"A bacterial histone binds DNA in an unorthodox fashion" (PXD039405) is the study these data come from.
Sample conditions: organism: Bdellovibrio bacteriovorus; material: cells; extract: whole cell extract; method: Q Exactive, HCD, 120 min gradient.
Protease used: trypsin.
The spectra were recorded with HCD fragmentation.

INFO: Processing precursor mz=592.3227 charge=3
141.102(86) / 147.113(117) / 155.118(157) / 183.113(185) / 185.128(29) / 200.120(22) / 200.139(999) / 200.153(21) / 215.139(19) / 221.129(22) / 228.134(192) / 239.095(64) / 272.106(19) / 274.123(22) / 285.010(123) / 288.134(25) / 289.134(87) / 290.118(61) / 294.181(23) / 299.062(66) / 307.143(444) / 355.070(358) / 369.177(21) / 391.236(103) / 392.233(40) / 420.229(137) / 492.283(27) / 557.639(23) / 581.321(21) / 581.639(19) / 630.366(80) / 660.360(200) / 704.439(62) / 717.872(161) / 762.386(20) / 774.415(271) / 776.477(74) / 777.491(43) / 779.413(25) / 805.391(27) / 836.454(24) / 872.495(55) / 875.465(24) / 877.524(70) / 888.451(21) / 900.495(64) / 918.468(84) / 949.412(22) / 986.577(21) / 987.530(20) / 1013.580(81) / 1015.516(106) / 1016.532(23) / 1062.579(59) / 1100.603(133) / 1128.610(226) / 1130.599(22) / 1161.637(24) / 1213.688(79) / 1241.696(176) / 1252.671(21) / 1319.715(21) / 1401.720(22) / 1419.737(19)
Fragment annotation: 147.11 [y1]; 200.14 [a2]; 228.13 [b2]; 274.12 [internal IC(cam)]; 289.13 [y2-H2O]; 290.12 [y2-NH3]; 307.14 [y2]; 420.23 [y3]; 581.32 [y9(2+)]; 630.37 [y5]; 660.36 [y11(2+)]; 717.87 [y12(2+)]; 774.42 [y13(2+)]; 1062.58 [y8]; 1161.64 [y9]; 1319.72 [y11]
Leading candidate: NILDGTVFREPIIC(cam)K
Conf.: secure, 99%
Other candidates: -
Modifications: carbamidomethylation on C14 | Precursor error: +0.9 ppm | Bond coverage: 9 of 14 | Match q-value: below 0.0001 | Measured neutral mass: 1773.946 Da | Stretches of unproven order: N1-I2, G5-T6, F8-E10, P11-I12